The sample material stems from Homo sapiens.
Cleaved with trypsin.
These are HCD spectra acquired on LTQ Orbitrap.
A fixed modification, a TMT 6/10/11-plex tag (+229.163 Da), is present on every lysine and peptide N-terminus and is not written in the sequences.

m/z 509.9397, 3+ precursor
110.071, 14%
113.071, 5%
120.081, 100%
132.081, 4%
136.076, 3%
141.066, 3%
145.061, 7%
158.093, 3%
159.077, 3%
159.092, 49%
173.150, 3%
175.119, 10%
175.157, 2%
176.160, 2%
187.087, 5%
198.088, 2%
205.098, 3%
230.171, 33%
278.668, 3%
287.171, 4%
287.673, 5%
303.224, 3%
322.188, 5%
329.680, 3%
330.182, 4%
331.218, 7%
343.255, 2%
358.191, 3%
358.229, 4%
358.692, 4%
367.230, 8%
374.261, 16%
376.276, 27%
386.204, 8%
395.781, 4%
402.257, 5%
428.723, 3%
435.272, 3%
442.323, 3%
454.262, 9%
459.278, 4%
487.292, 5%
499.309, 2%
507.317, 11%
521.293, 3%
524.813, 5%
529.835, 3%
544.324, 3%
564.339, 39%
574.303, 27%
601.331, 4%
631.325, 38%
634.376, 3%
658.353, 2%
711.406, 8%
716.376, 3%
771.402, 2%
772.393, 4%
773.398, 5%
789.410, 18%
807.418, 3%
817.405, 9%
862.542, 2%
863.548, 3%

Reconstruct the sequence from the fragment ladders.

In neutral form, the 3+ precursor at m/z 509.9397 has a mass of 1526.797 Da.

y ions read from the C-terminal end; the starting point is water plus a proton (19.018):
y1 376.276: +357.258 = K(+229.16)
y2 507.317: +131.041 = M
y3 564.339: +57.022 = G
y4 711.406: +147.067 = F
The gap from the last y ion to the whole peptide (MH+) is 816.40, which corresponds to residues not identified by this step

From a start of one proton (1.007), the b ions read from the N-terminal end:
b1 331.218: +330.211 = T with the terminal +229.16
b2 402.257: +71.039 = A
b3 459.278: +57.021 = G
b4 574.303: +115.025 = D
b5 631.325: +57.022 = G
b6 817.405: +186.080 = W

The matched sequence, TAGDGWFGMK, has a theoretical mass of 1526.796 Da.

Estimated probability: 99%
Explained peaks: 120.08 = F immonium, 159.09 = W immonium, 205.10 = int. FG, 230.17 = tag ion, 303.22 = a1, 331.22 = b1, 374.26 = a2, 376.28 = y1, 402.26 = b2, 459.28 = b3, 507.32 = y2, 564.34 = y3, 574.30 = b4, 631.33 = b5, 711.41 = y4, 789.41 = a6, 817.41 = b6